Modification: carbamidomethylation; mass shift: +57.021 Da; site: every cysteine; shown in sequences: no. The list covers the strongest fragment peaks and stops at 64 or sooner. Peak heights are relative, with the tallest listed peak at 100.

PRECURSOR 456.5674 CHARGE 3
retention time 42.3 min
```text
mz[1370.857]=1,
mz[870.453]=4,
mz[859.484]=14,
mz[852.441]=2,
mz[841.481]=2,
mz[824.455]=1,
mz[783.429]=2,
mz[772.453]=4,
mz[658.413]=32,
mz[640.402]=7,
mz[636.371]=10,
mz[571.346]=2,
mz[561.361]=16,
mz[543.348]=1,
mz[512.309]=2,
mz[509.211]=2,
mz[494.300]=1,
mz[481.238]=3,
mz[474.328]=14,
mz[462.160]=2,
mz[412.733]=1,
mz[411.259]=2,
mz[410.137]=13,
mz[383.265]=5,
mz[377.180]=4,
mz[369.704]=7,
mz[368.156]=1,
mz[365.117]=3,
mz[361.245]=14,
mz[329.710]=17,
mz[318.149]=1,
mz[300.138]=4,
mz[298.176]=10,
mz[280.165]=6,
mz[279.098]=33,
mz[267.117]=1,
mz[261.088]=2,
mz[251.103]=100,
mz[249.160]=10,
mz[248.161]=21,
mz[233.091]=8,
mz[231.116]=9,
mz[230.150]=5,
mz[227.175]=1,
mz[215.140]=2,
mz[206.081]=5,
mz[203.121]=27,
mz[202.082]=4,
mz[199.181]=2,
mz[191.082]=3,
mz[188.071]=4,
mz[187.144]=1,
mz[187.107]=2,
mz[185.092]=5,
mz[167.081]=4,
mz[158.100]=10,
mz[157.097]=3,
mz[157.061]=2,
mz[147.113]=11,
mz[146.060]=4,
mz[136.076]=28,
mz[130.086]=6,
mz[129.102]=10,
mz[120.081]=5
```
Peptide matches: {"DYMVSNPSLITK": "99%"}
Calculated mass: 1366.6803 Da | Organism: Homo sapiens | Measured neutral mass: 1366.680 Da | Order taken from the database: D1-Y2
Fragment assignments: a(2) at 251.103, b(2) at 279.098, y(6) at 658.413, imm. Y at 136.076, internal MV-CO at 203.121, y(2) at 248.161, y(6)^2+ at 329.710, y(5) at 561.361, y(4) at 474.328, y(3) at 361.245, y(8) at 859.484, b(3) at 410.137, y(1) at 147.113, internal PSL at 298.176, y(1)-H2O at 129.102, internal MV at 231.116, y(6)-H2O at 640.402, internal PSL-H2O at 280.165, y(1)-NH3 at 130.086, internal PS at 185.092, y(2)-H2O at 230.150, internal MVS-H2O at 300.138, y(7) at 772.453, internal SN at 202.082, internal PS-H2O at 167.081, internal PS-CO at 157.097, internal PSLI at 411.259, b(2)-H2O at 261.088, internal LI-CO at 199.181, y(8)-H2O at 841.481, internal VS at 187.107, internal PSLIT at 512.309, b(4) at 509.211, internal IT at 215.140, internal MVS at 318.149, internal IT-CO at 187.144, y(5)-H2O at 543.348, internal LI at 227.175

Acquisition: Organism of origin: Homo sapiens. Proteins were subjected to digestion with trypsin. MS/MS fragmentation: HCD.